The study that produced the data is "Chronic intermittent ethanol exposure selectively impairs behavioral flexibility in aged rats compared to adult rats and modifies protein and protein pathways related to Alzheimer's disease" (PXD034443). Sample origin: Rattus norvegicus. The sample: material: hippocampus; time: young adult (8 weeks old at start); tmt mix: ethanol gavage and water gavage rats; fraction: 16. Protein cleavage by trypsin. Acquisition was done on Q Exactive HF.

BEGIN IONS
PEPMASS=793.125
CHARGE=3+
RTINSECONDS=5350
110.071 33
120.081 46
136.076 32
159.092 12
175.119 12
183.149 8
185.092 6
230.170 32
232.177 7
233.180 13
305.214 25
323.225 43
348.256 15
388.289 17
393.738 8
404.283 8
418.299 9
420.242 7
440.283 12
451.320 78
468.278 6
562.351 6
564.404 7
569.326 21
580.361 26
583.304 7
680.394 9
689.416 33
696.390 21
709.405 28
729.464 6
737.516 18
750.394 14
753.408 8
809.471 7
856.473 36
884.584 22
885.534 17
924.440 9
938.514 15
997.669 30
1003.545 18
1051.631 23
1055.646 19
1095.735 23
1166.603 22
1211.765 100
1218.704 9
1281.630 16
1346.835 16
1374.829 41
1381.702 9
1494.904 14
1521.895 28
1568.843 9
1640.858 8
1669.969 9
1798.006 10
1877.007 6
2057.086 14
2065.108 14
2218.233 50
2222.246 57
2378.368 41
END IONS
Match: (tmtpro)-K(tmtpro)FIVDYFFEEK(tmtpro)
Estimated confidence: 0.98
Bonds covered: 10 of 10 | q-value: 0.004 | Protein: Copine-5 (Cpne5, A0A8I6A0U5) | Protein positions: 79-89 | Measured neutral mass: 2376.353 Da
Peak labels: 451.320 = y1, 580.361 = y2, 709.405 = y3, 856.473 = y4, 1003.545 = y5, 1166.603 = y6, 1281.630 = y7, 1640.858 = y10, 737.516 = b1, 884.584 = b2, 997.669 = b3, 1211.765 = b5, 1374.829 = b6, 1521.895 = b7, 1798.006 = b9, 562.351 = y2-18, 1346.835 = a6, 120.081 = imm F, 136.076 = imm Y, 305.214 = tag ion